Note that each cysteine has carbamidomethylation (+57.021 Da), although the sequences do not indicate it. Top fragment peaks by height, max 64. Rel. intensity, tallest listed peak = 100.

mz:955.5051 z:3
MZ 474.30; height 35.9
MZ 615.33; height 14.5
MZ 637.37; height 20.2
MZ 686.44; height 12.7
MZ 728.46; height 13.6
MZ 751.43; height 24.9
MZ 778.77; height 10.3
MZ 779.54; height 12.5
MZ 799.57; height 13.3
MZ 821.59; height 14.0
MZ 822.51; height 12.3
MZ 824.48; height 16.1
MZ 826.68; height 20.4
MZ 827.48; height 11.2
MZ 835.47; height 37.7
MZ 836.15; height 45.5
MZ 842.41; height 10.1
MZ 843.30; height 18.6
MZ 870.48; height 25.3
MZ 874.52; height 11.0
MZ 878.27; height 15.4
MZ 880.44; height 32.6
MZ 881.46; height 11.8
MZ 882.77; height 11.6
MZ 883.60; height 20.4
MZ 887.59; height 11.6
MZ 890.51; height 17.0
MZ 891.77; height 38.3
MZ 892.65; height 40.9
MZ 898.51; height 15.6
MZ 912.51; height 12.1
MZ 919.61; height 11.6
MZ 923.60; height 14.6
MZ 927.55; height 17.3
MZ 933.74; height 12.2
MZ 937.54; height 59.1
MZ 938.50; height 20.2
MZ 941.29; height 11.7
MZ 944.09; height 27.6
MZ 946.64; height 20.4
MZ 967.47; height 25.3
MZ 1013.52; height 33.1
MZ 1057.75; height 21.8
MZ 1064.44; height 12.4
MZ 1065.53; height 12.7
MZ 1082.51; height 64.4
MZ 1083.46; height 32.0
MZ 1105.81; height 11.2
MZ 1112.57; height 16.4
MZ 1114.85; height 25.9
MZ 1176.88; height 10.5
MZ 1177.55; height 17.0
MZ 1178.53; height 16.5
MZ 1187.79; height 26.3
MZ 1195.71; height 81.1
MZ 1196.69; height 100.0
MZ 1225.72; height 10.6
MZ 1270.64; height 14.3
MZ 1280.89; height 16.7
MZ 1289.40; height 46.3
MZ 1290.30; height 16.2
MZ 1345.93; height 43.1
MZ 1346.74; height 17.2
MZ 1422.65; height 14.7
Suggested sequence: LNHLSPDLPLAVTANLIDSENYWLR [high]
PTMs: none; Elemental formula: C130H202N34O39; Mass error: +2.3 ppm; Backbone bonds with an ion: 13 of 24; Precursor neutral mass: 2863.493 Da; Residues whose order the peaks leave open: L1-L8, P9-V12, N15-L16
Peak assignments: 474.30 y3, 637.37 y4, 686.44 b13^2, 751.43 y5, 826.68 b16-18^2, 835.47 b16^2, 880.44 y6, 881.46 y6 iso1, 890.51 b8, 891.77 b17^2, 967.47 y7, 1057.75 b20^2, 1065.53 y8-17, 1082.51 y8, 1083.46 y8 iso1, 1105.81 b21-18^2, 1114.85 b21^2, 1177.55 y9-18, 1195.71 y9, 1270.64 b12, 1289.40 b23^2, 1345.93 b24^2, 1422.65 y11

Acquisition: Experimental condition: run type: standard; material: synthetic tryptic peptide pool. Setup: Orbitrap Fusion ETD, CID. Fragment m/z values are accurate only to about 0.5. These are synthetic peptides, not a digest.